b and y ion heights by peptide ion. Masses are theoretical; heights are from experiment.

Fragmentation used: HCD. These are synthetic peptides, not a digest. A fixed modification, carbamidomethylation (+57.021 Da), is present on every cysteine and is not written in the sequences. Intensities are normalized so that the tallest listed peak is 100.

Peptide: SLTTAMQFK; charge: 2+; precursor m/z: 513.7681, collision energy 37
201.123: 100% b2; 826.413: 90% y7
624.317: 89% y5; 294.181: 83% y2
725.365: 62% y6; 553.280: 62% y4
422.240: 36% y3; 147.113: 32% y1
302.171: 13% b3; 363.186: 2% y6²⁺

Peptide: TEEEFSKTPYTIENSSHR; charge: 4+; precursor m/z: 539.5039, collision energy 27
642.306: 100% y16³⁺; 231.098: 72% b2
602.291: 49% y10²⁺; 600.285: 47% y5
729.327: 44% y6; 685.320: 29% y17³⁺
556.278: 22% y14³⁺; 401.863: 22% y10³⁺
486.242: 18% y4; 472.233: 17% y8²⁺
652.815: 16% y11²⁺; 599.292: 16% y15³⁺
399.210: 15% y3; 365.167: 15% y6²⁺
300.646: 14% y5²⁺; 507.255: 14% y13³⁺
716.863: 12% y12²⁺; 842.411: 12% y7
175.119: 12% y1; 760.379: 10% y13²⁺
833.913: 9% y14²⁺; 360.140: 9% b3
421.709: 9% y7²⁺; 943.459: 9% y8
478.244: 8% y12³⁺; 553.765: 8% y9²⁺
489.183: 7% b4; 952.426: 6% b8
851.378: 6% b7; 312.178: 5% y2
606.775: 5% b10²⁺; 435.546: 5% y11³⁺
200.109: 3% y3²⁺

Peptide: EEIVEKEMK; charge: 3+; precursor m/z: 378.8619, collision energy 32
664.333: 100% y5; 147.113: 70% y1
278.153: 66% y2; 535.291: 62% y4
382.205: 51% y6²⁺; 763.402: 45% y6
407.196: 31% y3; 332.670: 8% y5²⁺
259.092: 7% b2; 438.747: 6% y7²⁺
268.149: 6% y4²⁺; 364.695: 5% b6²⁺
372.177: 2% b3

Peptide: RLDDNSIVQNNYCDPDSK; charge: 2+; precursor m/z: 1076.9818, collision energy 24
1707.739: 100% b14; 446.225: 96% y4
234.145: 36% y2; 500.246: 30% b4
1919.819: 26% b16; 1653.717: 20% y14
913.474: 15% b8; 385.219: 13% b3
960.413: 12% b16²⁺; 814.405: 12% b7
1041.532: 11% b9; 1112.431: 10% y9
1240.490: 10% y10; 1432.682: 10% b12
721.282: 10% y6; 1269.618: 7% b11
1592.712: 7% b13; 1768.744: 7% y15
1155.575: 6% b10; 884.345: 5% y7
1339.558: 5% y11; 998.388: 5% y8
561.251: 5% y5; 1003.929: 4% b17²⁺
614.289: 4% b5

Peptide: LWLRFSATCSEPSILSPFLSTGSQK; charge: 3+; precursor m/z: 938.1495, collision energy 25
1051.542: 100% y10; 964.510: 98% y9
731.401: 81% y14²⁺; 1351.646: 80% b11
1164.626: 55% y11; 1461.795: 28% y14
482.759: 24% y9²⁺; 607.305: 21% y6
676.327: 21% b11²⁺; 881.453: 16% b15²⁺
874.493: 14% b7; 924.969: 14% b16²⁺
824.911: 13% b14²⁺; 975.541: 12% b8
526.275: 11% y10²⁺; 768.369: 10% b13²⁺
867.457: 9% y8; 1222.604: 9% b10
724.853: 9% b12²⁺; 1277.710: 9% y12
720.389: 8% y7; 1135.572: 8% b9
1103.572: 8% b19²⁺; 300.171: 8% b2
1364.742: 7% y13; 520.273: 7% y5
569.356: 6% b4; 419.225: 5% y4
611.805: 5% b10²⁺; 1648.815: 4% b14
919.454: 4% y17²⁺; 488.274: 4% b8²⁺
362.203: 3% y3

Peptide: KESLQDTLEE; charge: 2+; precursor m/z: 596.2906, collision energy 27
915.478: 100% b8; 148.060: 79% y1
1044.521: 63% b9; 802.394: 48% b7
277.103: 36% y2; 401.701: 20% b7²⁺
586.320: 18% b5; 701.346: 17% b6
458.261: 13% b4; 522.764: 8% b9²⁺
390.187: 8% y3; 258.145: 5% b2
734.320: 4% y6; 345.177: 3% b3
606.262: 3% y5; 351.177: 3% b6²⁺
491.235: 3% y4; 847.404: 1% y7
293.663: 1% b5²⁺

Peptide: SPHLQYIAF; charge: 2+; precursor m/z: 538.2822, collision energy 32
166.086: 100% y1; 726.357: 63% b6
237.123: 43% y2; 563.294: 25% b5
839.441: 22% b7; 910.478: 13% b8
435.235: 10% b4; 322.151: 7% b3
363.682: 3% b6²⁺; 420.224: 1% b7²⁺
282.150: 1% b5²⁺

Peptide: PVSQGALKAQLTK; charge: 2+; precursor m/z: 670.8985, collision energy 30
572.838: 100% y11²⁺; 1144.668: 68% y11
197.128: 49% b2; 929.578: 43% y9
653.362: 29% b7; 622.372: 29% y12²⁺
284.160: 24% b3; 248.160: 22% y2
147.113: 20% y1; 560.340: 20% y5
688.435: 20% y6; 412.219: 15% b4
801.519: 15% y7; 1093.636: 11% b11
540.278: 11% b6; 872.556: 10% y8
1057.636: 10% y10; 980.552: 10% b10
361.245: 9% y3; 597.846: 6% b12²⁺
489.303: 6% y4; 1243.737: 6% y12
781.457: 5% b8; 547.322: 4% b11²⁺
490.780: 4% b10²⁺